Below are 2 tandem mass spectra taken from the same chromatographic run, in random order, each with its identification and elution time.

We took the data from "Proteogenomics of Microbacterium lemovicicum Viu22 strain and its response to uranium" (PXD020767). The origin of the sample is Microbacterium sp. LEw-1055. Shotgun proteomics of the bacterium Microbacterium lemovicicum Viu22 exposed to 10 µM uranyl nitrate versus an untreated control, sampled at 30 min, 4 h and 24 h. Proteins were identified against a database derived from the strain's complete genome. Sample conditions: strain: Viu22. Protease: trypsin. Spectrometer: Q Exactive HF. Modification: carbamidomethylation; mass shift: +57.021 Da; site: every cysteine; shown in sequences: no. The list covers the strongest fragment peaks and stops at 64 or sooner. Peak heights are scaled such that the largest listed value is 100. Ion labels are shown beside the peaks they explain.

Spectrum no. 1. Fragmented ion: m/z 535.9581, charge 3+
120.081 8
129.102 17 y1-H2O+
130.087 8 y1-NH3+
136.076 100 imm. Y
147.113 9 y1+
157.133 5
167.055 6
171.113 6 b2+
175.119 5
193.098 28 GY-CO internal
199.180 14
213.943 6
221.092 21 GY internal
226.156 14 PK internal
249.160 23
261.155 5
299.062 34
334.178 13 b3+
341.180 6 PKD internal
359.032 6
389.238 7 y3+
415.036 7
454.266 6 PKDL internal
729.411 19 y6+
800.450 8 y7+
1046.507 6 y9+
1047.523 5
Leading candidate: LGYLLDMAPKDLEK (confidence 0.99)
Elution time: 81.8 minutes

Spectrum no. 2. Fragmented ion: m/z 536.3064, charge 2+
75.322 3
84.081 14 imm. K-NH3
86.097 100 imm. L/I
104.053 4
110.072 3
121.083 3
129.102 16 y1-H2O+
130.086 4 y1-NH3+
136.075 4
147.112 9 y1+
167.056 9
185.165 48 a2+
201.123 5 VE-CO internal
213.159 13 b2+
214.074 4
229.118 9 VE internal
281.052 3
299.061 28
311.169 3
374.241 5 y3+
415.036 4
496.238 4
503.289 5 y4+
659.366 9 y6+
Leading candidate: LVEAGVENIK (confidence 0.99)
Elution time: 41.5 minutes